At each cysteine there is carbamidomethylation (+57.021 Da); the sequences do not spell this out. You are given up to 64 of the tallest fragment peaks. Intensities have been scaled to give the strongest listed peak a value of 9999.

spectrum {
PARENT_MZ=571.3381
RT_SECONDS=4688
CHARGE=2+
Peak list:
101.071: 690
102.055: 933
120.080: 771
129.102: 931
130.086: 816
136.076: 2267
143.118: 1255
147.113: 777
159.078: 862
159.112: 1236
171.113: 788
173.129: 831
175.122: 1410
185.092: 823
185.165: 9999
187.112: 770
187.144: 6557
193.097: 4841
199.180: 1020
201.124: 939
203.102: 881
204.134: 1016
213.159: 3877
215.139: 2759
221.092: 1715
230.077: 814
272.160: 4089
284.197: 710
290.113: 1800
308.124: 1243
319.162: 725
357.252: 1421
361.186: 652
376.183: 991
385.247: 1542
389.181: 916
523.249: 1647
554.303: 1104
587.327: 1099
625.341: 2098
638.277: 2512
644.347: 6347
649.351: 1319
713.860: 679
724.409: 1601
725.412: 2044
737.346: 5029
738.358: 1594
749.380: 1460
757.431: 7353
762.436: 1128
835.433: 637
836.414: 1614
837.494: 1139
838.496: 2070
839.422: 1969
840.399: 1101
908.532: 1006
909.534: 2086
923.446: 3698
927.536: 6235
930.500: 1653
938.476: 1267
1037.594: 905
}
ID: TIGIIGGGQLGR
P(correct): 99%
Modifications: none | Molecular formula: C49H88N16O15 | Error: +0.1 ppm | Intensity explained: 31% | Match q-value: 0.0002 | Observed mass: 1140.662 Da | Stretches of unproven order: T1-I2, G7-G11
Interpreted peaks:
  175.12 y1
  587.33 y6
  644.35 y7
  757.43 y8
  927.54 y10
  215.14 b2
  272.16 b3
  385.25 b4
  187.14 a2
  357.25 a4
  101.07 imm. Q
Apparently also in the isolation window: LVASGDEQALVAHLER/3 at m/z 569.97, with b2 213.16, b3 284.20, y4 554.30, y5 625.34, y6 724.41, y7 837.49, y8 908.53

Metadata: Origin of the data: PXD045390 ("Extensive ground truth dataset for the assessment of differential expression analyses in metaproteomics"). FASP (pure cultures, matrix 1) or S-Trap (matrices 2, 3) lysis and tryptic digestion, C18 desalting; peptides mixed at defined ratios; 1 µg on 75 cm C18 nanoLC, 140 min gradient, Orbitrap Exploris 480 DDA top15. Protease used: trypsin. Tandem mass spectra were obtained on Orbitrap Exploris 480 by means of HCD fragmentation.